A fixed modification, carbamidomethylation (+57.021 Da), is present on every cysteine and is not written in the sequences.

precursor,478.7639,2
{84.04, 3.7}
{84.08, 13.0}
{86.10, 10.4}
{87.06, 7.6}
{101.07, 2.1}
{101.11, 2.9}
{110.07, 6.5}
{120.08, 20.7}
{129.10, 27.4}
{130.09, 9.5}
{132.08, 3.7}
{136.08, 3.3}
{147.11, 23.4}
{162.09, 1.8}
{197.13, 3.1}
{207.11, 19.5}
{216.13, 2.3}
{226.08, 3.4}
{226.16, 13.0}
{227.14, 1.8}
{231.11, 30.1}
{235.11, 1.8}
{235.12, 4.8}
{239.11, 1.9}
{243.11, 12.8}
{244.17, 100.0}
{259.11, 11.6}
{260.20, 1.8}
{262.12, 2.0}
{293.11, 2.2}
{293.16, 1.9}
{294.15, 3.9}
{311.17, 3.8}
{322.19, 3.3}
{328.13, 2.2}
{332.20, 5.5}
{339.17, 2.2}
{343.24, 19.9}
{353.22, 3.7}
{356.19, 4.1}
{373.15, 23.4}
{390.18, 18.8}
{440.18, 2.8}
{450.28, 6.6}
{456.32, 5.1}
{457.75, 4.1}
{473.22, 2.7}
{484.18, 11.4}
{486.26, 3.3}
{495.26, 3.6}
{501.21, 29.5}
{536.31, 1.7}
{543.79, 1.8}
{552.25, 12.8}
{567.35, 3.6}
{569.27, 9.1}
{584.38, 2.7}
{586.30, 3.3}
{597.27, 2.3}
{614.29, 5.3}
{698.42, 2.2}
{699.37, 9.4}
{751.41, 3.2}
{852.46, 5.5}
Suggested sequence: (-18.01)-EFNQIVPK (0.99)
Elemental formula: C45H69N11O12
Monoisotopic mass: 955.5127 Da
Bond coverage: 6 of 7
Stretches of unproven order: E1-F2
Fragment annotation:
{84.04, 3.7} = a1
{84.08, 13.0} = imm. K-17
{86.10, 10.4} = imm. L/I
{87.06, 7.6} = imm. N
{101.07, 2.1} = imm. Q
{101.11, 2.9} = imm. K
{110.07, 6.5} = n/a
{120.08, 20.7} = imm. F
{129.10, 27.4} = y1-18
{130.09, 9.5} = y1-17
{132.08, 3.7} = n/a
{136.08, 3.3} = n/a
{147.11, 23.4} = y1
{162.09, 1.8} = n/a
{197.13, 3.1} = int(VP)
{207.11, 19.5} = n/a
{216.13, 2.3} = n/a
{226.08, 3.4} = n/a
{226.16, 13.0} = y2-18
{227.14, 1.8} = y2-17
{231.11, 30.1} = a2
{235.11, 1.8} = n/a
{235.12, 4.8} = n/a
{239.11, 1.9} = n/a
{243.11, 12.8} = int(NQ)
{244.17, 100.0} = y2
{259.11, 11.6} = b2
{260.20, 1.8} = n/a
{262.12, 2.0} = int(FN)
{293.11, 2.2} = n/a
{293.16, 1.9} = n/a
{294.15, 3.9} = n/a
{311.17, 3.8} = n/a
{322.19, 3.3} = n/a
{328.13, 2.2} = n/a
{332.20, 5.5} = n/a
{339.17, 2.2} = n/a
{343.24, 19.9} = y3
{353.22, 3.7} = n/a
{356.19, 4.1} = int(NQI)
{373.15, 23.4} = b3
{390.18, 18.8} = int(FNQ)
{440.18, 2.8} = n/a
{450.28, 6.6} = n/a
{456.32, 5.1} = y4
{457.75, 4.1} = n/a
{473.22, 2.7} = a4
{484.18, 11.4} = b4-17
{486.26, 3.3} = n/a
{495.26, 3.6} = n/a
{501.21, 29.5} = b4
{536.31, 1.7} = n/a
{543.79, 1.8} = n/a
{552.25, 12.8} = n/a
{567.35, 3.6} = y5-17
{569.27, 9.1} = n/a
{584.38, 2.7} = y5
{586.30, 3.3} = a5
{597.27, 2.3} = b5-17
{614.29, 5.3} = b5
{698.42, 2.2} = y6
{699.37, 9.4} = n/a
{751.41, 3.2} = n/a
{852.46, 5.5} = n/a

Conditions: The sample analysed here came from Borreliella burgdorferi. Conditions of this sample: run type: fraction series; strain: B31-5A4; extract: total proteome, high pH reversed-phase fractionation; fraction: fraction 14.